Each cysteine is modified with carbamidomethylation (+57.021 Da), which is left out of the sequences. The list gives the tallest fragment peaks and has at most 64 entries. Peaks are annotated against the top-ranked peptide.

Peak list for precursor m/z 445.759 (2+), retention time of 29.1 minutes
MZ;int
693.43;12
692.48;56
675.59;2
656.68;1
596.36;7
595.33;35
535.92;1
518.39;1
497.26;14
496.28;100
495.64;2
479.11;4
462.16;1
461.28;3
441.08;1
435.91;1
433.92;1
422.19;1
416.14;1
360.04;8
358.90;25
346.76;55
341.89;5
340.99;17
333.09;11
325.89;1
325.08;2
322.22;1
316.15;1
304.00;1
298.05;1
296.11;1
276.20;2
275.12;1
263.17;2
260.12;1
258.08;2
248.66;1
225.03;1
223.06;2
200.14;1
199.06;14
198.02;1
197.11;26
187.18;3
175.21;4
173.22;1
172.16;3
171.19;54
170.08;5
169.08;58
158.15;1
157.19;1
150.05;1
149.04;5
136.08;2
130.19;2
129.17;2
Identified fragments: 175.21 -> y1+ | 276.20 -> y2+ | 333.09 -> y3+ | 496.28 -> y4+ | 595.33 -> y5+ | 692.48 -> y6+ | 346.76 -> y6++ | 199.06 -> b2+ | 479.11 -> y4-NH3+ | 171.19 -> a2+ | 497.26 -> y4+ isotope | 596.36 -> y5+ isotope | 693.43 -> y6+ isotope
Best candidate: VVPVYGTR
Probability correct: 0.99
Other contenders: none
Modifications: none; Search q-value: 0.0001; Source protein: Urease subunit alpha (ureC, A0A1S1P8W5); Location: 516-523; Neutral mass: 889.503 Da; Order not shown by the fragments: none

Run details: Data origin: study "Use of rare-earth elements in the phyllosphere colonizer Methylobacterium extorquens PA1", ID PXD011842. The sample is from Methylorubrum extorquens PA1. Proteolytic enzyme: trypsin. The spectra come from Orbitrap Fusion, and fragmentation was by HCD. Fragments were measured at unit resolution, so match them within 0.5 m/z.